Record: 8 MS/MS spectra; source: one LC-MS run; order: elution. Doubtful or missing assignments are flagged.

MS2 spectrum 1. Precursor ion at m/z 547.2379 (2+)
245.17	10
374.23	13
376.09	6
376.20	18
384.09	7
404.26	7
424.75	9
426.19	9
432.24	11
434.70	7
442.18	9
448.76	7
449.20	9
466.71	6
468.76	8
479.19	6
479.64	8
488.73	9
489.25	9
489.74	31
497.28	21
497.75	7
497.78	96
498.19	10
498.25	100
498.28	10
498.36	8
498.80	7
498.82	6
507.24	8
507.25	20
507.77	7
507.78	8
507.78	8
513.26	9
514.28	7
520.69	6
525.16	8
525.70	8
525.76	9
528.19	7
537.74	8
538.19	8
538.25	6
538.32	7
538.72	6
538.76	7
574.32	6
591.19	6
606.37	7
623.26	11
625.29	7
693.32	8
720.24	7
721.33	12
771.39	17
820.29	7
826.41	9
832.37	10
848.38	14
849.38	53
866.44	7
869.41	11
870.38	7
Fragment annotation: y3 +VQK 374.23; y5 +AE 574.32; b6 591.19; b7 +E 720.24; y8-H3PO4 771.39; y8-H2O++ 426.19; b8-H3PO4 721.33; b9-H3PO4 849.38; p-H3PO4++ 498.25; p-NH3++ 538.72
Best candidate: HSGAS[+79.9663]AEVQK
Estimated probability: 50%
Could also be: HS[+79.9663]GASAEVQK (prob. 50%)
Localization is not certain.
Taxon: Homo sapiens

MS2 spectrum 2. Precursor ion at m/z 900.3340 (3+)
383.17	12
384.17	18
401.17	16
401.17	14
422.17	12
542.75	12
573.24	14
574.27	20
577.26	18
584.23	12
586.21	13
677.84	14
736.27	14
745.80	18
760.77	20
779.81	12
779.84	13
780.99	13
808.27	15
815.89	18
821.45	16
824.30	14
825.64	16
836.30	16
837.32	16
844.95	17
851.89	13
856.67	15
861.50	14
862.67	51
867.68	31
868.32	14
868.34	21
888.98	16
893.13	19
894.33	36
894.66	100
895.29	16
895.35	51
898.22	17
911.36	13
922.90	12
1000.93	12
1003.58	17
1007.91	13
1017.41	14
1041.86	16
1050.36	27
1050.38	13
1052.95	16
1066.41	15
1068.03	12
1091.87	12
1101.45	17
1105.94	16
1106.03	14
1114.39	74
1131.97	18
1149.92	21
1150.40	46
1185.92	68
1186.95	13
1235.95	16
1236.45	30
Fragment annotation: y12++ 574.27; y15++ +ES[+79.9663]D 779.81; y16++ +D 837.32; y20++ 1114.39; y21++ +A 1149.92; y23++ +TA 1235.95; y23+++ 824.30; b4 401.17; y23-H3PO4++ 1186.95; b4-H2O 383.17; b6-NH3 584.23; b20-H3PO4++ 1041.86; p-H3PO4+++ 867.68; p-H2O+++ 894.33; p-NH3+++ 894.66; y23++ iso1 1236.45
Best candidate: NNTAAET[+79.9663]EDDES[+79.9663]DGEDRGGGTSGVR
Estimated probability: 75%
Could also be: NNTAAET[+79.9663]EDDESDGEDRGGGTS[+79.9663]GVR (prob. 5%)
Localization is not certain.
Taxon: Homo sapiens

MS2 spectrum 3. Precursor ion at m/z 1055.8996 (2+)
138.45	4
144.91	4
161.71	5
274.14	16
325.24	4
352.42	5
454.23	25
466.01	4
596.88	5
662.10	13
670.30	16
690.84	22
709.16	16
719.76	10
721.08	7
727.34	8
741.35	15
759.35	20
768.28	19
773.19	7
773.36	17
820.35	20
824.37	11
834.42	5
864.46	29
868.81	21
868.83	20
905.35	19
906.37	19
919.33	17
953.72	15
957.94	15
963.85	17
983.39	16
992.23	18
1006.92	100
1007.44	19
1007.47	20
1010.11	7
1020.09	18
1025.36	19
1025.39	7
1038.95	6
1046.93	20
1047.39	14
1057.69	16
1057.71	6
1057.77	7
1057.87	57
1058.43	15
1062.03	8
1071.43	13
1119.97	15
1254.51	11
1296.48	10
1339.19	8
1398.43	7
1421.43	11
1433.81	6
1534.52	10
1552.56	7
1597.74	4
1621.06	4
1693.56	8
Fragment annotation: y17++ 868.81; y18++ +T 919.33; b3 +SVS 274.14; b8 759.35; y15-H2O 1534.52; b5-H2O 454.23; b7-H2O 670.30; b8-H2O 741.35; p-H3PO4++ 1006.92; p-NH3++ 1047.39
Best candidate: SVSTPSEAGSQDS[+79.9663]GDGAVGS[+79.9663]R
Estimated probability: 25%
Could also be: SVSTPSEAGS[+79.9663]QDS[+79.9663]GDGAVGSR (prob. 15%); SVSTPSEAGS[+79.9663]QDSGDGAVGS[+79.9663]R (prob. 10%)
Localization is not certain.

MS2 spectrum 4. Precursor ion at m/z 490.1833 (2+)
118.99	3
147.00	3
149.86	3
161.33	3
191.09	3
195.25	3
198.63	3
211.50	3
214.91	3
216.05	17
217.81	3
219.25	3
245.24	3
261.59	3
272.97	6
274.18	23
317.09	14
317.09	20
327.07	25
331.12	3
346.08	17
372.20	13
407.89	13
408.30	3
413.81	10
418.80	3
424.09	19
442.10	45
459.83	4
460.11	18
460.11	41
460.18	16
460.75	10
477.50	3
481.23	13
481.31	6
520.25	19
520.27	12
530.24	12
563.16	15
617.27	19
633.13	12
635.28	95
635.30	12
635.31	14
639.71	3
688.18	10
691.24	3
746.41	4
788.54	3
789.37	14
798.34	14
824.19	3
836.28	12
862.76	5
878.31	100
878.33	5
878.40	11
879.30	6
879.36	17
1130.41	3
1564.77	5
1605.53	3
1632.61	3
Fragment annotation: y2 +VR 274.18; y4 +MD 520.25; y5 +D 635.28; y6 +Y[+79.9663] 878.31; b3 +TY[+79.9663]D 460.11; y5-H2O 617.27; b2-H2O 327.07; b3-H2O 442.10; b5-H2O 688.18; a2 317.09
Best candidate: TY[+79.9663]DMDVR
Estimated probability: 98%
Molecular formula: C37H59N10O17PS | Share of listed intensity explained: 48% | Taxon: Homo sapiens | Stretches of unproven order: M4-D5, V6-R7

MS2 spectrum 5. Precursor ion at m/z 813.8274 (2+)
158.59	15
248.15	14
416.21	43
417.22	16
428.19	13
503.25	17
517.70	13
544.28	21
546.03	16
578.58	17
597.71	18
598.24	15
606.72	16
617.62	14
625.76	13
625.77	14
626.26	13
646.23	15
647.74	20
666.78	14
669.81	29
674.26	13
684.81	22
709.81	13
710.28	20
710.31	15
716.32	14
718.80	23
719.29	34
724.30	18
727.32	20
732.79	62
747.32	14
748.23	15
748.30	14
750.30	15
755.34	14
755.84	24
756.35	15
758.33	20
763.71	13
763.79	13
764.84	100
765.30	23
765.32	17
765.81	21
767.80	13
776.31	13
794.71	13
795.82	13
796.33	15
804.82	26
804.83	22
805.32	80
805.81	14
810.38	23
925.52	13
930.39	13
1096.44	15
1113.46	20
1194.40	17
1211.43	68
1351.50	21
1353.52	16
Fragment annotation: y5 416.21; y6 +Q 544.28; y8 +HE 810.38; y13 1351.50; b10 1211.43; b13++ +PGV 732.79; b14++ +S 776.31; b7-H3PO4 719.29; b10-H3PO4 1113.46; b10-NH3 1194.40; b10-NH3++ 597.71; b11-NH3++ 646.23; b12-H2O++ 674.26; b14-H3PO4++ 727.32; b14-NH3++ 767.80; p-H3PO4++ 764.84; p-H2O++ 804.82; p-NH3++ 805.32
Best candidate: QFSTAS[+79.9663]DHEQPGVSG
Estimated probability: 45%
Could also be: QFST[+79.9663]ASDHEQPGVSG (prob. 25%); QFS[+79.9663]TASDHEQPGVSG (prob. 20%)
Localization is not certain.
Taxon: Homo sapiens

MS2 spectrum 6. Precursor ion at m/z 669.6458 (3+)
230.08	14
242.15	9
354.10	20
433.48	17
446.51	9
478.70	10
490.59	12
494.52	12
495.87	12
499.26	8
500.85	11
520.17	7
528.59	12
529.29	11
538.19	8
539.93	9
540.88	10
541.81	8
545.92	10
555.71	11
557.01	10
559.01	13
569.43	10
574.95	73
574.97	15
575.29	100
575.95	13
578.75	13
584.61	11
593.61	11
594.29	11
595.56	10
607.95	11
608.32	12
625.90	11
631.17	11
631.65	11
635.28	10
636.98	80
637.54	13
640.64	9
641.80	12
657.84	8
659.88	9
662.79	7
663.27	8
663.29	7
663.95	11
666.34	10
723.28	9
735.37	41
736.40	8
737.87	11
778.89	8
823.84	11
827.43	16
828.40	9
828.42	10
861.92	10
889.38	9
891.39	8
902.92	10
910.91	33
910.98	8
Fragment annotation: y13++ 735.37; y14++ +S 778.89; y15++ +P 827.43; y16++ +S[+79.9663] 910.91; y17+++ +V 640.64; b3 +SVS[+79.9663] 354.10; b5 +PS 538.19; y16-H3PO4++ 861.92; p-H3PO4+++ 636.98
Best candidate: SVS[+79.9663]PSPSVLSEGRDEPQR
Estimated probability: 60%

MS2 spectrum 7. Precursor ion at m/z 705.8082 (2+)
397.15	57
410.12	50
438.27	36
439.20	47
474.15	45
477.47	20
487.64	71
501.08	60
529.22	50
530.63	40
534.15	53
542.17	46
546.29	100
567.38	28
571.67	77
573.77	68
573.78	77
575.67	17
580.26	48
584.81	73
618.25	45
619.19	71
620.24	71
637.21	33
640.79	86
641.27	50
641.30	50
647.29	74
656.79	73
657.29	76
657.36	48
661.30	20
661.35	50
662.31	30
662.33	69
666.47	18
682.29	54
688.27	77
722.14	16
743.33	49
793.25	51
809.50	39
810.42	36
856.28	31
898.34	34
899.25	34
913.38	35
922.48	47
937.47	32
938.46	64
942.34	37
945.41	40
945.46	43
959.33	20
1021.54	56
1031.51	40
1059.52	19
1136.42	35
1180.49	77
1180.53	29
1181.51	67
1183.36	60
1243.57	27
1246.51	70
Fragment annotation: y5 546.29; y6 +D 661.30; y8 +YL 937.47; y9 +Y[+79.9663] 1180.49; b3 +MVY[+79.9663] 474.15; b4 +Y 637.21; b9 1136.42; b4-H2O 619.19
Best candidate: MVY[+79.9663]YLDPSSQK
Estimated probability: 90%
Molecular formula: C60H92N13O22PS | Share of listed intensity explained: 13% | Taxon: Homo sapiens | Stretches of unproven order: M1-V2, P7-S9, Q10-K11

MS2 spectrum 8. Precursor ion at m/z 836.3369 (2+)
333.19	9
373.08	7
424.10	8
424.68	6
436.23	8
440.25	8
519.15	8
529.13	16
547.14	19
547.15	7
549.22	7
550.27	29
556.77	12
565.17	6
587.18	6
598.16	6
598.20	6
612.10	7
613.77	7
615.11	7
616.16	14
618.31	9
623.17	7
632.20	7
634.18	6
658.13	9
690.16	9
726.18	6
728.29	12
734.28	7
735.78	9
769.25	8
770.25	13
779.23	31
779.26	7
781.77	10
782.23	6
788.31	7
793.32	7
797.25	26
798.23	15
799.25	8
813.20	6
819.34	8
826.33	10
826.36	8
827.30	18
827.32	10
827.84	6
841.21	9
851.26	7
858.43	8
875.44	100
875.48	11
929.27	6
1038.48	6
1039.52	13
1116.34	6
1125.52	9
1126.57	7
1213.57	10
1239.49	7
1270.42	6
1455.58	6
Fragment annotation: y3 +FNR 436.23; y4 +N 550.27; y7 +PDI 875.44; y8 +Y 1038.48; y9 +S 1125.52; y11 +Y[+79.9663]S 1455.58; y11++ 728.29; b4 547.14; b5 +S 634.18; b6 +Y 797.25; y7-NH3 858.43; b4-H2O 529.13; b5-H2O 616.16; b6-H2O 779.23; a4 519.15; p-H2O++ 827.32; p-NH3++ 827.84
Best candidate: SEY[+79.9663]SSYPDINFNR
Estimated probability: 98%
Molecular formula: C70H99N18O28P | Share of listed intensity explained: 45% | Taxon: Homo sapiens | Stretches of unproven order: S1-E2, Y3-S4, P7-I9, F11-R13

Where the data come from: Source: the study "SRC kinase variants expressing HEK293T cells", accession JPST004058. The material is from Homo sapiens. HEK293T cells expressing GFP-fused SRC kinase domain variants were compared with GFP-only control cells. Phosphopeptides were enriched and analysed by phosphoproteomics to study the effects of the variants. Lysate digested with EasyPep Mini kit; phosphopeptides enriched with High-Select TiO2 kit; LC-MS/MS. Experimental condition: strain: HEK293T; material: cell lysate; extract: TiO2 phosphopeptide enrichment. Proteolysis was carried out with trypsin.